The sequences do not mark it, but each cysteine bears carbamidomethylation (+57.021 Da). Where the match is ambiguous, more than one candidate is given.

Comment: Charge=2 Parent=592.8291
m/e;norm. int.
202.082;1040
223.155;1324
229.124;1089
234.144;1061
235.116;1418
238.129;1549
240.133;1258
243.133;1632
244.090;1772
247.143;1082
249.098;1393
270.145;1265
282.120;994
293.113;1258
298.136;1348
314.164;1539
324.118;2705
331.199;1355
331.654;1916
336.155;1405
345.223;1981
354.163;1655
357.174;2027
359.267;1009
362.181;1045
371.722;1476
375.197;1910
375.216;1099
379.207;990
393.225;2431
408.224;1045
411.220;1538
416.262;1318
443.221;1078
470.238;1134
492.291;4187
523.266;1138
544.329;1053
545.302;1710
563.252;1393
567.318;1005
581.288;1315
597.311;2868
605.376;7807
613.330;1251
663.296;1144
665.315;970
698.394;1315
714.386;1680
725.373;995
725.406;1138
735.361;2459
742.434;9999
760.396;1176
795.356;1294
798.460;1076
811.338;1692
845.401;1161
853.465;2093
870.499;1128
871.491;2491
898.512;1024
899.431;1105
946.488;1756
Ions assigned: 393.225 y3; 492.291 y4; 605.376 y5; 742.434 y6; 371.722 y6++; 870.499 y7; 202.082 b2; 443.221 b4; 725.406 y6-NH3; 853.465 y7-NH3; 298.136 b3-NH3; 563.252 b5-NH3; 379.207 int. LQH
Likeliest peptide: SNLQHLVFAR 99%
PTMs: none | Elemental formula: C53H85N17O14 | Neutral mass: 1183.644 Da | Stretches of unproven order: S1-N2, F8-R10

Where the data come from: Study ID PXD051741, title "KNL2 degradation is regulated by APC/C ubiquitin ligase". The sample was obtained from Arabidopsis thaliana. Digest: trypsin. Tandem mass spectra were obtained on maXis.